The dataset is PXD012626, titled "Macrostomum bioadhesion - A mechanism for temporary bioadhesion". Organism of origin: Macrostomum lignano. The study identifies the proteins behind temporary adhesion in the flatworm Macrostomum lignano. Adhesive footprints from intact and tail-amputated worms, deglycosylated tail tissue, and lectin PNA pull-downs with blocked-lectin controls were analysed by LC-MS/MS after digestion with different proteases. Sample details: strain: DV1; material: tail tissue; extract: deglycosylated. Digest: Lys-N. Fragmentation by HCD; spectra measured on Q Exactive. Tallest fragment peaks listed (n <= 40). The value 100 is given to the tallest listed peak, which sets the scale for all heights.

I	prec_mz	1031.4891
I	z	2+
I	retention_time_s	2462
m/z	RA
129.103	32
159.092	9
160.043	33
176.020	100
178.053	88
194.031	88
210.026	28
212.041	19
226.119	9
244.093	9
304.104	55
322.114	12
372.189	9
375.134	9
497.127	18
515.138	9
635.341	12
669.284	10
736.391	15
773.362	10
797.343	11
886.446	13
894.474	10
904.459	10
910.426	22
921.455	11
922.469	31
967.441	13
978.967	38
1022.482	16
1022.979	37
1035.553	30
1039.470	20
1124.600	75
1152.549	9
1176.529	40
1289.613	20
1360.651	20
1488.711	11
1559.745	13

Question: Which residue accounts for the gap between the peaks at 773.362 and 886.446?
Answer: Between the peaks lies a gap of 113.084, matching leucine or isoleucine (L/I), for which the residue mass is 113.084.

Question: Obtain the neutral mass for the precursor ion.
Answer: From (m/z − 1.00728) × 2 we get 2060.964 Da.

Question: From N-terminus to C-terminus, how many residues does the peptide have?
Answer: The peptide has 17 residues.

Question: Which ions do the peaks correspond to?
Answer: 669.28 y5, 797.34 y6, 910.43 y7, 1039.47 y8, 1176.53 y9, 1289.61 y10, 1360.65 y11, 1488.71 y12, 1559.75 y13, 967.44 y16²⁺, 372.19 b3, 773.36 b7, 886.45 b8, 1152.55 b10, 921.46 b15²⁺, 978.97 b16²⁺, 226.12 b2-NH3, 1022.48 precursor-H2O²⁺, 1022.98 precursor-NH3²⁺, 375.13 internal-NEM

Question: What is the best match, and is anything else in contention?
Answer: KNEMAQALHEIQREYDS (99%)

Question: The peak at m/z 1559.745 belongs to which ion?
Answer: What appears at m/z 1559.745 is y13, namely the last 13 residues (AQALHEIQREYDS), charge 1+.

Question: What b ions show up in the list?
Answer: b3, b7, b8, b10, b15 and b16.